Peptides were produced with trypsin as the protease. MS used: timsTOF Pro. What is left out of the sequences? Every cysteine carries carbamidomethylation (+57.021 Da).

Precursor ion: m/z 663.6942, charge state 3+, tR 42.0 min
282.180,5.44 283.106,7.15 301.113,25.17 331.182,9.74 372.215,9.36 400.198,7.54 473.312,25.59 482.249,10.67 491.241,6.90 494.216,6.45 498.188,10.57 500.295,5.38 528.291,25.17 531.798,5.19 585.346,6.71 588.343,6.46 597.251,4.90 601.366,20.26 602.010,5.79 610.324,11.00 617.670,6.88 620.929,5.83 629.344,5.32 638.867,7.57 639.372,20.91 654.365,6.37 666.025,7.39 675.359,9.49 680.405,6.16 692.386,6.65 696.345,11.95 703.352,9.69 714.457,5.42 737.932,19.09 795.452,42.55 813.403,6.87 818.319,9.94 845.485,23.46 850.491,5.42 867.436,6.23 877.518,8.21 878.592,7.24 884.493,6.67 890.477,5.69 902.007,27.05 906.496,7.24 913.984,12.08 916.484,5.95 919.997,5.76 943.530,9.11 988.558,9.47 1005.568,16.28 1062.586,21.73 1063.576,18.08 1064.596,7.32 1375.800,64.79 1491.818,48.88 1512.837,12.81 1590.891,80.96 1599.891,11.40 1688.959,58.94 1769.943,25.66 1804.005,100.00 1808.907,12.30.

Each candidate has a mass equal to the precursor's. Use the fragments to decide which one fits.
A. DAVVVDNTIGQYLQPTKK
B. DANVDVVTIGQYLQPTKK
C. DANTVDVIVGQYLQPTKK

B.

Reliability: 99%
Ion assignments: 283.11 is b3-H2O | 301.11 is b3 | 473.31 is y4 | 498.19 is b5-NH3 | 531.80 is y9++ | 588.34 is y10++ | 597.25 is b6-NH3 | 601.37 is y5 | 638.87 is y11++ | 714.46 is y6 | 737.93 is y13++ | 795.45 is y14++ | 877.52 is y7 | 902.01 is y16++ | 988.56 is y8-NH3 | 1005.57 is y8 | 1062.59 is y9 | 1375.80 is y12 | 1688.96 is y15